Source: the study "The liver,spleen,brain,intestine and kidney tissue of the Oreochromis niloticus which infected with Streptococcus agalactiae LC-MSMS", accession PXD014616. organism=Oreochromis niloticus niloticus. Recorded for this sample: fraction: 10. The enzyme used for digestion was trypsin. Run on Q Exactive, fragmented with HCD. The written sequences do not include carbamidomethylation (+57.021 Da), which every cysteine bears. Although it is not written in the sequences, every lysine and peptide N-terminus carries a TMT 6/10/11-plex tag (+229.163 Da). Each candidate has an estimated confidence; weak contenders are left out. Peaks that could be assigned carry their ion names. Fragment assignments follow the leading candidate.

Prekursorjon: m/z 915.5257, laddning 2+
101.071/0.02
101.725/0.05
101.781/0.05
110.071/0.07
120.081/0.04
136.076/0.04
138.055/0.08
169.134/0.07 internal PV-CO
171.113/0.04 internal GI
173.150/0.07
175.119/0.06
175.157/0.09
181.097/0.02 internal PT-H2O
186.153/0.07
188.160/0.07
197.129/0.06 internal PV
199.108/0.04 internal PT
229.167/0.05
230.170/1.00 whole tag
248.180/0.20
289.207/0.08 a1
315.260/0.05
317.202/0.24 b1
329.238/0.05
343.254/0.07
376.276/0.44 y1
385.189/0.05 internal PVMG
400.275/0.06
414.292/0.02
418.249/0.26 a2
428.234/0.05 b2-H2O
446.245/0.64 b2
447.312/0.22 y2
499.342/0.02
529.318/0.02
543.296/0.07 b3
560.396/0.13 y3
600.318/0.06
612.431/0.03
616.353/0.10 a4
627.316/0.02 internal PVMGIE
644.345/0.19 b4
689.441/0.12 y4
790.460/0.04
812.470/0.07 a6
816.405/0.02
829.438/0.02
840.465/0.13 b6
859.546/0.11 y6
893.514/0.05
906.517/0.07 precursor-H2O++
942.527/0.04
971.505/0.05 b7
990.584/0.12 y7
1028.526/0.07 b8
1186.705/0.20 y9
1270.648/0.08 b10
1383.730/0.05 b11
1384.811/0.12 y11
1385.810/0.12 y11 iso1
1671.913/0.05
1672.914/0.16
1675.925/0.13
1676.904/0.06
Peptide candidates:
1) SEPTPVMGIELAK	confident, 99%
Mods: only the fixed ones | Molecular formula: C76[13C]8H142N16[15N]2O24S | Calculated mass: 1829.0374 Da | Share of listed intensity explained: 72% | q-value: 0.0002 | Source protein: Regulator of chromosome condensation 1 (RCC1, I3JI30) | Protein's organism: Oreochromis niloticus